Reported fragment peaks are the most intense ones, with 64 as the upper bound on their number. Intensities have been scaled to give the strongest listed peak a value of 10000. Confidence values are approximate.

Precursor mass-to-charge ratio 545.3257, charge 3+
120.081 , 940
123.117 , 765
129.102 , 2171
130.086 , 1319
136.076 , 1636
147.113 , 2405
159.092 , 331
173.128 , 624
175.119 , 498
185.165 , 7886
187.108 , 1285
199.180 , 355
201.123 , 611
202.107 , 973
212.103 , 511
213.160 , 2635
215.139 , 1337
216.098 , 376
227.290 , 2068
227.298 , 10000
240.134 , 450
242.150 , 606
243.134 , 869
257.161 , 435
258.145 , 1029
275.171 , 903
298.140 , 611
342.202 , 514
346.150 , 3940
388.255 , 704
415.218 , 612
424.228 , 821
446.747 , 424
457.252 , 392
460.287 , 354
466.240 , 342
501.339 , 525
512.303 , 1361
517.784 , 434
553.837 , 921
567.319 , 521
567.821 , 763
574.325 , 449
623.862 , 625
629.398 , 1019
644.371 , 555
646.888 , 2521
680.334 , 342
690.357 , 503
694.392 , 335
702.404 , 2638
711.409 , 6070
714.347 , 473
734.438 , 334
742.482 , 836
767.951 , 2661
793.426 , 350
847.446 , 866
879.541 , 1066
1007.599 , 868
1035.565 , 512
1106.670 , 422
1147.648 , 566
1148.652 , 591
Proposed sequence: VIEK[Carboxymethyl]VQHIQLLQK - 0.75
Neutral mass: 1632.955 Da
Peak identities:
129.102: y1-H2O
130.086: y1-NH3
147.113: y1
185.165: a2
213.160: b2
215.139: int IE-CO
242.150: int IQ
243.134: int IE
257.161: y2-H2O
258.145: y2-NH3
275.171: y2
342.202: b3
388.255: y3
415.218: int EK[Carboxymethyl]V
446.747: b7++
501.339: y4
512.303: y12+++
553.837: y9++
567.319: b9++
623.862: b10++
629.398: y5
646.888: y10++
702.404: y11-H2O++
711.409: y11++
742.482: y6
767.951: y12++
879.541: y7
1007.599: y8
1106.670: y9

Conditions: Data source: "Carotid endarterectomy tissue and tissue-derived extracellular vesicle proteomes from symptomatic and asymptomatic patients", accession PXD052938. The sample originates from Homo sapiens. Cleaved with trypsin. Note that the data were acquired on Orbitrap Exploris 480 with HCD fragmentation.